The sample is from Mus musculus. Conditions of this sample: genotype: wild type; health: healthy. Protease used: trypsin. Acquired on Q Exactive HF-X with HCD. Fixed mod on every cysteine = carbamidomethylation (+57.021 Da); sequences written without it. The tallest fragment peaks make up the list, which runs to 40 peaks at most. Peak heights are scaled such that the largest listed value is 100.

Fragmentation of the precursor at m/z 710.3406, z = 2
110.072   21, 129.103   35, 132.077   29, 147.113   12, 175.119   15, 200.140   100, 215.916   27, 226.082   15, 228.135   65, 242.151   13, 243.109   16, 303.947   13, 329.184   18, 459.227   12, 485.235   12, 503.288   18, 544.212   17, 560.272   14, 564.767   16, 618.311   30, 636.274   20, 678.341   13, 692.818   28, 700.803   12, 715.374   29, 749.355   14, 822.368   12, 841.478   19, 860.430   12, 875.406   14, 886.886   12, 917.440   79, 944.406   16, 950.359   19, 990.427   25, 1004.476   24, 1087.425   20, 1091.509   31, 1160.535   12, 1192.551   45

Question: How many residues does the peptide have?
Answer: A total of 14 residues.

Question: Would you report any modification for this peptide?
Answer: Yes, it bears deamidation on N9.

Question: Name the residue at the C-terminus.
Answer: It is lysine (K).

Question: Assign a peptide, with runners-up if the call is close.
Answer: NLTSSPAMN(+0.98)GDLAK
Probability correct: 0.98
Close rivals: none close

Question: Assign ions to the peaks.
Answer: 200.140 = a2, 917.440 = y9, 228.135 = b2, 1192.551 = y12, 129.103 = y1-H2O, 1091.509 = y11, 618.311 = y6, 1004.476 = y10, 329.184 = b3, 503.288 = y5, 749.355 = y7, 147.113 = y1, 485.235 = b5-H2O, 459.227 = y9++

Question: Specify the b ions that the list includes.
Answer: b2 and b3.